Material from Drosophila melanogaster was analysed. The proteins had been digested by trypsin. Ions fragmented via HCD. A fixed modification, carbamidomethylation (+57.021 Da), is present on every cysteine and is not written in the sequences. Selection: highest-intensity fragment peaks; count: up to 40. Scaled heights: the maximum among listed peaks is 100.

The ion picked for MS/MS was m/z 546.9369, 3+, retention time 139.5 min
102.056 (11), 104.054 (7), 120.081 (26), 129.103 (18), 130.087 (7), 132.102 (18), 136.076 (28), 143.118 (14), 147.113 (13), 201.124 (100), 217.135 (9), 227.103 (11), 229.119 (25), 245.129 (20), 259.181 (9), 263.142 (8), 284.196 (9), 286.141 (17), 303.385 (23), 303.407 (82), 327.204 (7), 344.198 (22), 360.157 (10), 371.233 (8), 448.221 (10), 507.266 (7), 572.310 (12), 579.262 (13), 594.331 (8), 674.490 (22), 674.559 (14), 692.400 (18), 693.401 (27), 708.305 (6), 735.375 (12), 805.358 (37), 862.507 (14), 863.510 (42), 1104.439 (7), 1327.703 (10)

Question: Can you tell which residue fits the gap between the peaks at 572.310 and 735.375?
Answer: That is a gap of 163.065, so it matches tyrosine (Y) (residue mass 163.063).

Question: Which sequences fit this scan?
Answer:
1. IDPFVYVPEMWDK (prob. 0.99)

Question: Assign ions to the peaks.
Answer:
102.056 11 immonium E
104.054 7 immonium M
120.081 26 immonium F
129.103 18 y1-H2O
130.087 7 y1-NH3
132.102 18 unassigned
136.076 28 immonium Y
143.118 14 unassigned
147.113 13 y1
201.124 100 a2
217.135 9 unassigned
227.103 11 unassigned
229.119 25 b2
245.129 20 unassigned
259.181 9 unassigned
263.142 8 unassigned
284.196 9 unassigned
286.141 17 unassigned
303.385 23 unassigned
303.407 82 unassigned
327.204 7 unassigned
344.198 22 int(PFV)
360.157 10 int(DPF)
371.233 8 unassigned
448.221 10 y3
507.266 7 int(PFVY)
572.310 12 b5
579.262 13 y4
594.331 8 unassigned
674.490 22 unassigned
674.559 14 unassigned
692.400 18 unassigned
693.401 27 unassigned
708.305 6 y5
735.375 12 b6
805.358 37 y6
862.507 14 unassigned
863.510 42 unassigned
1104.439 7 unassigned
1327.703 10 unassigned

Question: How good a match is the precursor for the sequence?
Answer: The calculated m/z is 546.9339, so the error is +5.4 ppm.